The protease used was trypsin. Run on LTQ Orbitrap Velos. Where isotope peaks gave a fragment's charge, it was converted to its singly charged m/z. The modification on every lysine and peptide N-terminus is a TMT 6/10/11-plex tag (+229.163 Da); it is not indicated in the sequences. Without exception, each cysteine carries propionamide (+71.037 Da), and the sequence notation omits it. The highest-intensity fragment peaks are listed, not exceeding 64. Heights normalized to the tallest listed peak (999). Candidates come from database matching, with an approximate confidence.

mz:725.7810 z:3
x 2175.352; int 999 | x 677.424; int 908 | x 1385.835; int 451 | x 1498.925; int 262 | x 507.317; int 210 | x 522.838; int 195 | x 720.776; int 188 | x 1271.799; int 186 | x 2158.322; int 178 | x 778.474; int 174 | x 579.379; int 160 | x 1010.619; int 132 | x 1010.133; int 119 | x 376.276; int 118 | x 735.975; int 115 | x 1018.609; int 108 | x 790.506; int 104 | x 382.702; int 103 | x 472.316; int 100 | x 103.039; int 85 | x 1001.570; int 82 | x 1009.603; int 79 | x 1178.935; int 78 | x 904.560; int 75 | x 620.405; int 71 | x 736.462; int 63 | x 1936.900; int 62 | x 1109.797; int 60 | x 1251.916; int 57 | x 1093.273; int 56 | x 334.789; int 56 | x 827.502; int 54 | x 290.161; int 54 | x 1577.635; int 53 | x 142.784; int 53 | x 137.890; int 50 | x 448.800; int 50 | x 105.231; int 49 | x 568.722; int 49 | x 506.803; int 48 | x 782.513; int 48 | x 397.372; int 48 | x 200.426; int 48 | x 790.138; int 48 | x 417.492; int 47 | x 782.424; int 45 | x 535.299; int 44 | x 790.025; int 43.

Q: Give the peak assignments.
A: 2175.352 = precursor, 677.424 = y(4), 1385.835 = b(8), 1498.925 = b(9), 507.317 = y(2), 522.838 = b(5) 2+, 1271.799 = b(7), 778.474 = b(10) 2+, 579.379 = b(6) 2+, 376.276 = y(1), 1018.609 = y(7), 790.506 = y(5), 472.316 = b(4) 2+, 1001.570 = y(7)-NH3, 904.560 = y(6), 620.405 = y(3)

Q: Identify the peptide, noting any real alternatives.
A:
#1 KGWLTINNIGIMK (near certain)

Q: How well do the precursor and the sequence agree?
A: The calculated value is m/z 725.7812, and the resulting error is -0.3 ppm.

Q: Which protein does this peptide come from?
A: Dynamin-1 (Dnm1, P39053), residues 523 to 535.